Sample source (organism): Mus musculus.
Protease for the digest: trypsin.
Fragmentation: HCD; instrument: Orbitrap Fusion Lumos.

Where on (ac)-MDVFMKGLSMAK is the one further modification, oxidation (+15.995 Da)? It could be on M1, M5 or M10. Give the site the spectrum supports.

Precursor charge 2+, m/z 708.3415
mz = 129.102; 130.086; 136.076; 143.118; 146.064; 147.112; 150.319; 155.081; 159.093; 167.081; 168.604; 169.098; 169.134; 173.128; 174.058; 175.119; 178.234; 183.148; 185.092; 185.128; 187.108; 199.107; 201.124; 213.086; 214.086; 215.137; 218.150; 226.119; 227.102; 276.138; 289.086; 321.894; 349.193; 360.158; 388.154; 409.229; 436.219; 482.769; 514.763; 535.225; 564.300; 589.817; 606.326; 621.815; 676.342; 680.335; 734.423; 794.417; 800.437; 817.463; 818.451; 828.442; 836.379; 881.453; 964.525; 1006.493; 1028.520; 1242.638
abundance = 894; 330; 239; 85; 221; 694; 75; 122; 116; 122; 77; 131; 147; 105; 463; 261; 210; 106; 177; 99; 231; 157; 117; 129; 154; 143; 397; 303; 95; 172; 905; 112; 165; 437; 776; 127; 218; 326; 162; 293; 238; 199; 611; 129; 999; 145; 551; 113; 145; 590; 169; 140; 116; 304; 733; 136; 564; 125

The modification is placed on M5, which gives (ac)-MDVFM(ox)KGLSMAK. The ions b2 at 289.086, b3 at 388.154 and y9 at 1028.520 fit M5 and not M1. The observation of y4 at 436.219, y6 at 606.326 and y7 at 734.423 is consistent with M5 and inconsistent with M10.

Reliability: 0.99
Peak identities: 147.112 -> y1 +K | 218.150 -> y2 +A | 349.193 -> y3 +M | 436.219 -> y4 +S | 606.326 -> y6 +GL | 734.423 -> y7 +K | 881.453 -> y8 +M(ox) | 1028.520 -> y9 +F | 514.763 -> y9++ | 564.300 -> y10++ +V | 1242.638 -> y11 +D | 621.815 -> y11++ | 174.058 -> b1 +(ac)-M | 289.086 -> b2 +D | 388.154 -> b3 +V | 535.225 -> b4 +F | 129.102 -> y1-H2O | 130.086 -> y1-NH3 | 201.124 -> y2-NH3 | 817.463 -> y8-CH4SO | 964.525 -> y9-CH4SO | 482.769 -> y9-CH4SO++ | 589.817 -> y11-CH4SO++ | 146.064 -> a1 | 360.158 -> a3 | 676.342 -> precursor-CH4SO++ | 276.138 -> internal-M(ox)K